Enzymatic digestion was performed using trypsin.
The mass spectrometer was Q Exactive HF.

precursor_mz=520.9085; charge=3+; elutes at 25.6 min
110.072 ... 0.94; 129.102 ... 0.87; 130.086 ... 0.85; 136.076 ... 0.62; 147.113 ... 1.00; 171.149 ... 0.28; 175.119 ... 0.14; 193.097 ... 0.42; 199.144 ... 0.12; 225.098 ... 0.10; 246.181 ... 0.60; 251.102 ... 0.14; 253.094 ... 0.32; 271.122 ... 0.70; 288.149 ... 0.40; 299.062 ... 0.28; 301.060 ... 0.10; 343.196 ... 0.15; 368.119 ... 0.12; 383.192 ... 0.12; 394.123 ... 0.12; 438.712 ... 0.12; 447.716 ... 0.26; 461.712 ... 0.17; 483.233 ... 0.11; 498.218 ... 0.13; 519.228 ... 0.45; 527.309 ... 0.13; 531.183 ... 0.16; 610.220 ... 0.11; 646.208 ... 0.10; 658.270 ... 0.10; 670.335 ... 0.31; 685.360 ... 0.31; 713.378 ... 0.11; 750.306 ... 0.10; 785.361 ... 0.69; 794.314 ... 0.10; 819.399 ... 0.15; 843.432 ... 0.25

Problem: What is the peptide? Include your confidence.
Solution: MRPGIDDHDYDVK
Assignment confidence: 99%

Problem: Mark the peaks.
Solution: 110.072 [H immonium], 129.102 [y1-H2O], 130.086 [y1-NH3], 136.076 [Y immonium], 147.113 [y1], 225.098 [int(DH-CO)], 246.181 [y2], 253.094 [int(DH)], 271.122 [b2-NH3], 288.149 [b2], 343.196 [y3-H2O], 368.119 [int(DDH)], 383.192 [int(PGID)], 394.123 [int(DYD)], 461.712 [b8^2], 498.218 [int(PGIDD)], 519.228 [b9^2], 531.183 [int(DHDY)], 658.270 [b11^2], 670.335 [b6], 785.361 [b7]

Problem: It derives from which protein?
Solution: Translation initiation factor IF-3 (infC, A0A1I7MU86, Hyphomicrobium facile), residues 98 to 110; it is shared, with other genes numbering 1.

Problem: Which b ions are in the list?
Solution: b2, b6, b7, b8, b9 and b11.

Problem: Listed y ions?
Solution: y1 and y2.

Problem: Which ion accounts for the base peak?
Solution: The ion y1 gives the peak at m/z 147.113; it corresponds to the last residue (K), charge 1+.